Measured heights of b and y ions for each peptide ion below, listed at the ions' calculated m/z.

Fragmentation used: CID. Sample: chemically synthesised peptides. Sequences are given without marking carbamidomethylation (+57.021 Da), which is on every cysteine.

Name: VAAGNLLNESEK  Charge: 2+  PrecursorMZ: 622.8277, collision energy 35
242.150 6 b3
276.155 3 y2
299.171 3 b4
363.187 16 y3
413.214 5 b5
492.230 14 y4
502.256 2 y9++
526.298 18 b6
537.775 80 y10++
573.293 25 y11++
606.273 67 y5
639.382 6 b7
719.357 100 y6
753.425 5 b8
832.441 31 y7
882.468 8 b9
946.484 19 y8
969.500 3 b10
1003.505 38 y9
1074.543 62 y10
1098.543 6 b11
1145.580 4 y11

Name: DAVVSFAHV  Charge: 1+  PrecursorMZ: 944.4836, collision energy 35
286.140 2 b3
326.182 9 y3
385.208 3 b4
472.240 2 b5
473.251 10 y4
560.283 31 y5
619.309 5 b6
659.351 21 y6
690.346 27 b7
758.420 6 y7
827.405 100 b8
829.457 21 y8

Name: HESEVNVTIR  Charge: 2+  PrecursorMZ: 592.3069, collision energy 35
175.119 2 y1
267.109 34 b2
288.203 2 y2
291.630 1 b5++
348.651 1 b6++
351.219 1 y6++
354.141 2 b3
389.251 9 y3
398.185 1 b7++
448.709 1 b8++
459.256 1 y8++
483.183 12 b4
488.319 5 y4
505.251 1 b9++
523.777 2 y9++
582.252 7 b5
602.362 17 y5
696.295 3 b6
701.430 32 y6
795.363 5 b7
830.473 24 y7
896.411 2 b8
917.505 100 y8
1009.495 5 b9
1046.548 48 y9

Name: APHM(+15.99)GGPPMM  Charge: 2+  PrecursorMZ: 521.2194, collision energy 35
150.058 2 y1
169.097 1 b2
281.099 3 y2
284.121 1 b6++
306.156 3 b3
332.647 6 b7++
378.152 8 y3
381.174 33 b8++
437.174 10 y8++
446.694 100 b9++
453.191 4 b4
475.204 19 y4
485.701 5 y9++
510.213 3 b5
532.226 1 y5
567.234 11 b6
589.247 3 y6
664.287 10 b7
736.283 3 y7
761.340 4 b8
873.342 1 y8
892.380 20 b9
970.394 1 y9

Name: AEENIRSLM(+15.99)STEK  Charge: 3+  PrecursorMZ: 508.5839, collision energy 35
147.113 1 y1
189.105 1 y3++
201.087 13 b2
232.621 1 y4++
276.155 1 y2
306.139 1 y5++
330.130 1 b3
357.182 3 b6++
377.203 1 y3
400.698 1 b7++
406.197 1 y7++
444.173 2 b4
457.241 3 b8++
464.235 3 y4
484.247 10 y8++
530.758 1 b9++
540.790 5 y9++
557.257 1 b5
574.274 1 b10++
597.811 13 y10++
611.271 5 y5
624.798 1 b11++
662.332 100 y11++
689.319 1 b12++
713.358 1 b6
724.355 1 y6
726.854 10 y12++
800.390 1 b7
811.387 2 y7
913.474 1 b8
967.488 1 y8
1060.509 1 b9
1080.572 1 y9
1248.589 1 b11

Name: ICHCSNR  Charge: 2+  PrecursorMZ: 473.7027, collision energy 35
175.119 83 y1
268.616 1 y4++
274.122 17 b2
289.162 3 y2
329.625 1 b5++
337.145 67 y5++
376.194 10 y3
386.647 2 b6++
411.181 11 b3
417.161 56 y6++
536.225 29 y4
571.212 6 b4
658.244 2 b5
673.283 77 y5
772.286 100 b6
833.314 2 y6

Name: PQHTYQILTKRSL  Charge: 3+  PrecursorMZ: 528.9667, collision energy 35
182.092 1 b3++
188.121 1 y3++
219.134 1 y2
226.119 16 b2
252.169 1 y4++
302.692 2 y5++
314.148 1 b5++
359.235 8 y6++
363.178 3 b3
375.235 5 y3
378.177 11 b6++
434.719 12 b7++
464.225 4 b4
479.806 5 y8++
491.261 40 b8++
503.330 8 y4
561.338 7 y9++
604.378 25 y5
611.861 32 y10++
627.289 3 b5
680.391 100 y11++
683.883 2 b11++
717.462 15 y6
727.399 4 b12++
744.420 8 y12++
755.347 6 b6
830.546 7 y7
868.431 5 b7
958.604 1 y8
981.515 1 b8
1082.563 1 b9
1121.668 2 y9
1222.715 1 y10

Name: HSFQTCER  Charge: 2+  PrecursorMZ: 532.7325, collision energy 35
175.119 19 y1
225.098 52 b2
283.124 7 y4++
301.140 7 b5++
304.162 6 y2
347.153 4 y5++
372.167 8 b3
381.155 8 b6++
420.687 7 y6++
445.677 15 b7++
464.192 23 y3
464.203 23 y7++
500.225 62 b4
565.240 26 y4
601.273 8 b5
693.298 31 y5
761.304 3 b6
840.367 100 y6
890.346 31 b7
927.399 89 y7

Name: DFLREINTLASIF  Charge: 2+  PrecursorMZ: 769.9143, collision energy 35
263.103 25 b2
279.170 8 y2
366.202 6 y3
376.187 19 b3
387.711 1 b6++
437.239 6 y4
444.732 1 b7++
495.256 4 b8++
532.288 2 b4
550.324 1 y5
551.798 6 b9++
582.325 3 y10++
587.317 19 b10++
630.833 36 b11++
651.371 8 y6
661.330 5 b5
687.375 100 b12++
712.401 5 y12++
774.414 3 b6
888.457 3 b7
989.505 2 b8
1007.541 2 y9
1102.589 13 b9
1163.642 5 y10
1173.626 16 b10
1260.658 12 b11
1276.726 36 y11
1373.742 2 b12